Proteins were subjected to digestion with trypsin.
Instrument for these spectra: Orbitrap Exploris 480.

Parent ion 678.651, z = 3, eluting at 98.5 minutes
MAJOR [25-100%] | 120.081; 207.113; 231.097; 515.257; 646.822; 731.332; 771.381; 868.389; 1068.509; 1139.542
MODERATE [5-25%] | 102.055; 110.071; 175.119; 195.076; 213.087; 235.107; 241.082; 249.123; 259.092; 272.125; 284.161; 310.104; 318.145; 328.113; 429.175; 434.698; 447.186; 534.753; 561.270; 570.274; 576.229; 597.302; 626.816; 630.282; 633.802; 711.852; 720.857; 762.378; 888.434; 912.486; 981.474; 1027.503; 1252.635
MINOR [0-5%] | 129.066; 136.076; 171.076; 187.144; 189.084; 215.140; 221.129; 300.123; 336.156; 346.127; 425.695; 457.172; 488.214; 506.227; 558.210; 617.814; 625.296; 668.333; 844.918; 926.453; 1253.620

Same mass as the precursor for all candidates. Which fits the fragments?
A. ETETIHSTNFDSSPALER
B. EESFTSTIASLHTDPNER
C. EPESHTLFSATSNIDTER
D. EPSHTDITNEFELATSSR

(B)

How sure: confident, 99%
Fragment matches: 102.055 a1 | 110.071 H immonium | 120.081 F immonium | 175.119 y1 | 187.144 int. TI-CO | 207.113 int. SF-CO | 213.087 int. DP | 215.140 int. TI | 231.097 a2 | 235.107 int. SF | 241.082 b2-H2O | 249.123 y4-H2O(2+) | 259.092 b2 | 318.145 int. SFT-H2O | 328.113 b3-H2O | 336.156 int. SFT | 346.127 b3 | 425.695 y7-H2O(2+) | 434.698 y7(2+) | 515.257 y4 | 534.753 y9(2+) | 561.270 y10-H2O(2+) | 570.274 y10(2+) | 576.229 b5-H2O | 617.814 y11-H2O(2+) | 626.816 y11(2+) | 630.282 y5 | 668.333 y12-H2O(2+) | 711.852 y13-H2O(2+) | 720.857 y13(2+) | 731.332 y6 | 762.378 y14-H2O(2+) | 771.381 y14(2+) | 844.918 y15(2+) | 868.389 y7 | 888.434 y16(2+) | 981.474 y8 | 1068.509 y9 | 1139.542 y10 | 1252.635 y11